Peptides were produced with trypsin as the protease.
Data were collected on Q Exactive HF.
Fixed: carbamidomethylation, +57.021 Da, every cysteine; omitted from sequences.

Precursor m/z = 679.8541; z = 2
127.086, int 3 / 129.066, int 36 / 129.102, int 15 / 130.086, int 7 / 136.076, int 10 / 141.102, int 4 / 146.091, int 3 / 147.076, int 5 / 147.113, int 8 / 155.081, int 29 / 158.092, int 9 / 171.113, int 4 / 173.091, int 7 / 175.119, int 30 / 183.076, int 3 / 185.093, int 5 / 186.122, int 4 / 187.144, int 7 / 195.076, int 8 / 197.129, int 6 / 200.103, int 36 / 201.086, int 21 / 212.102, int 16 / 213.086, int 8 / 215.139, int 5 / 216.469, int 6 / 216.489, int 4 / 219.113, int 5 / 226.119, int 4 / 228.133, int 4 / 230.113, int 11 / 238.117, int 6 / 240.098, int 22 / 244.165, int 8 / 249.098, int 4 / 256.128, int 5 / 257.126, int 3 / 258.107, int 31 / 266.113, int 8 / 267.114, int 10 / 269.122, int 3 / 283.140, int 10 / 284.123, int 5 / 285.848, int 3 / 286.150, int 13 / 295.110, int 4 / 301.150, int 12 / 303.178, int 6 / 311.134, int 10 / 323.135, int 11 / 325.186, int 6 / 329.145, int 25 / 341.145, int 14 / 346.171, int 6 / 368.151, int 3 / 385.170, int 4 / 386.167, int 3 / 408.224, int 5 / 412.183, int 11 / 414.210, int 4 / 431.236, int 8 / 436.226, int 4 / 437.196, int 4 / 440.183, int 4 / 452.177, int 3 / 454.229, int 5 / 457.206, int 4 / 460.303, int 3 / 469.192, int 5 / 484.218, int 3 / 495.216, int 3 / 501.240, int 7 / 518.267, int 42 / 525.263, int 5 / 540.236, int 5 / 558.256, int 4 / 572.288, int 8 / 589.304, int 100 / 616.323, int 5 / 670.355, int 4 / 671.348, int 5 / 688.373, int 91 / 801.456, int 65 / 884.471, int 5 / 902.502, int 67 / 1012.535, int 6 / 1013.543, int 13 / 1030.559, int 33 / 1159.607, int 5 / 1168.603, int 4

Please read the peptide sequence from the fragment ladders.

Taking the precursor at m/z 679.8541 with its charge of 2+, we get a neutral mass of 1357.694 Da.

y ions, from the C-terminus, starting at water plus a proton (19.018):
y1 175.119: +156.101 = R
y2 303.178: +128.059 = Q
y3 431.236: +128.058 = Q
y4 518.267: +87.031 = S
y5 589.304: +71.037 = A
y6 688.373: +99.069 = V
y7 801.456: +113.083 = L/I
y8 902.502: +101.046 = T
y9 1030.559: +128.057 = Q
y10 1159.607: +129.048 = E
Last y -> MH+ (whole peptide): 199.09 = a gap that may be A + Q (this step gives no order)

b ladder as read from the N-terminus, with a proton (1.007) as the base:
b 129.066: +128.059 = a gap that may be Q, or A + G (this step gives no order)
b 200.103: +71.037 = A
b 329.145: +129.042 = E
b 457.206: +128.061 = Q
b 558.256: +101.050 = T

Sequence with mass gaps: (128.059 Da)AEQTLVASQQR. L = Leu or Ile.

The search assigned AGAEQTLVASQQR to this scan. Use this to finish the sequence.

128.059 Da is AG, whose residues add up to 128.059.
Its calculated mass is 1357.695 Da, and the precursor gives 1357.694.

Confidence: almost certain, 99%
Fragment assignments:
mz,ion
129.066,b2+
158.092,y1-NH3+
171.113,int(VA)
173.091,int(AE-CO)
175.119,y1+
183.076,int(AE-H2O)
187.144,int(TL-CO)
197.129,int(TL-H2O)
200.103,b3+
201.086,int(AE)
212.102,int(QT-H2O)
215.139,int(TL)
230.113,int(QT)
240.098,int(EQ-H2O)
257.126,int(QQ)
258.107,int(EQ)
286.150,y2-NH3+
301.150,a4+
303.178,y2+
311.134,b4-H2O+
329.145,b4+
386.167,int(GAEQ)
414.210,y3-NH3+
431.236,y3+
457.206,b5+
501.240,y4-NH3+
518.267,y4+
540.236,b6-H2O+
558.256,b6+
589.304,y5+
688.373,y6+
801.456,y7+
902.502,y8+
1013.543,y9-NH3+
1030.559,y9+
1159.607,y10+